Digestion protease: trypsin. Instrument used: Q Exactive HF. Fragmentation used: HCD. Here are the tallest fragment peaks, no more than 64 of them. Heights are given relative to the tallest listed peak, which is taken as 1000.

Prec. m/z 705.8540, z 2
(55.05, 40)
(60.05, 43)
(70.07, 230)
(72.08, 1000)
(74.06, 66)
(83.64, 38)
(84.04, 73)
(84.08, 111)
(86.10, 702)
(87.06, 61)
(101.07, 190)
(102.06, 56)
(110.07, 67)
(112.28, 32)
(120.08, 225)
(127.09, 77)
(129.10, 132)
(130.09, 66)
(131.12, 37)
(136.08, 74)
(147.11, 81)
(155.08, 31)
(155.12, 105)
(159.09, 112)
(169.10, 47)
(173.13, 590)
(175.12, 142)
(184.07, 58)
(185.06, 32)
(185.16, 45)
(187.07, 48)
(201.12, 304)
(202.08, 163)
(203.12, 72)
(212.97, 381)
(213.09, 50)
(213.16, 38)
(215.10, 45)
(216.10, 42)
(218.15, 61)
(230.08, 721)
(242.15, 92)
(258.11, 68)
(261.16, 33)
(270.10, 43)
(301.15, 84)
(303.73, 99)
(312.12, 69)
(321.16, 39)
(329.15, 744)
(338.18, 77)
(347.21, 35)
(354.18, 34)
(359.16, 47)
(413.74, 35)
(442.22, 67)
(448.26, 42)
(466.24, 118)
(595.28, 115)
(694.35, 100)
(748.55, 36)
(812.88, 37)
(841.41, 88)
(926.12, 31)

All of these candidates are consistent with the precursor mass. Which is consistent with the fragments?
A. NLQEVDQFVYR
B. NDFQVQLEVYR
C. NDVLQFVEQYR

Option C. How many b and y ions match? 2 for A, 3 for B and 9 for C.

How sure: 0.99
Fragment ions: Imm-V (72.08); b(3) (329.15); b(2) (230.08); Imm-L/I (86.10); Imm-F (120.08); Imm-Q (101.07); a(2) (202.08); y(1) (175.12); y(3) (466.24); y(4) (595.28); y(5) (694.35); internal LQ (242.15); y(6) (841.41); a(3) (301.15); y(2) (338.18); Imm-Y (136.08); Imm-E-H2O (84.04); b(3)-NH3 (312.12); internal EQ (258.11); b(4) (442.22); a(1) (87.06); Imm-E (102.06); internal DV (215.10); internal VL-CO (185.16); y(2)-NH3 (321.16); internal VL (213.16)